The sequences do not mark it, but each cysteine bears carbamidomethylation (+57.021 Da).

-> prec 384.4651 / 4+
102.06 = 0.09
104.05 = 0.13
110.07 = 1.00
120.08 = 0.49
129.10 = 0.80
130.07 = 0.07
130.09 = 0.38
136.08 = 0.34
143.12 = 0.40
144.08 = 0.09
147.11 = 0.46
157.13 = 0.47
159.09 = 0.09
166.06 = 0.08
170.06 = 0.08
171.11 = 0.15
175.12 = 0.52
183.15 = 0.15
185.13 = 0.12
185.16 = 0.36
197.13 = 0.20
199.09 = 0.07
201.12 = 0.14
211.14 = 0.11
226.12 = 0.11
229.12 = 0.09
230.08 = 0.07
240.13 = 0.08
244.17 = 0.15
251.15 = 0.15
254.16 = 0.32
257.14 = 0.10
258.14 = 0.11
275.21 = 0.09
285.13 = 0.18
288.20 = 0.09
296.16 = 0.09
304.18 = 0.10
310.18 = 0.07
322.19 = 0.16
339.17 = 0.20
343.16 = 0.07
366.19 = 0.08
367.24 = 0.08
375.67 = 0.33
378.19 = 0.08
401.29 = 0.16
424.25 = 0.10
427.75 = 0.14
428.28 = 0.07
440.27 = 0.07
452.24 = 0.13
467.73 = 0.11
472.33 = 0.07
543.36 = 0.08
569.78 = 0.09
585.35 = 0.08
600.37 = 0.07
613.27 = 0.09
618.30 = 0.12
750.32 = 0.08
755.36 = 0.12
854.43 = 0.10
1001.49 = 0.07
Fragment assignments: y1 at 147.11, y5 at 618.30, y6 at 755.36, y6^2 at 378.19, y7 at 854.43, y8 at 1001.49, y9^2 at 569.78, y1-H2O at 129.10, y1-NH3 at 130.09, y2-H2O at 258.14, a2 at 185.16, int. ALH at 322.19, int. NDL at 343.16, imm(E) at 102.06, imm(H) at 110.07, imm(F) at 120.08
Rank 1: LVALHFVHNDLEK, high, 99%
Modifications: none | Formula: C71H111N19O19 | Error: +0.6 ppm | Cleavages seen: 6 of 12 | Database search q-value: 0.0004 | Measured neutral mass: 1533.831 Da | Order not shown by the fragments: L1-L4, N9-E12

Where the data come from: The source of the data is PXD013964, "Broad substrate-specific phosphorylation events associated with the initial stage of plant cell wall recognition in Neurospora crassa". This sample is of Neurospora crassa origin. Experimental condition: strain: FGSC 2489; genotype: wild type; medium: Vogel's salts, pre-grown on 2% sucrose; treatment: glucomannodextrins; dose: 2 mM; time: 2 minute. Digested with trypsin. Instrument used: Q Exactive.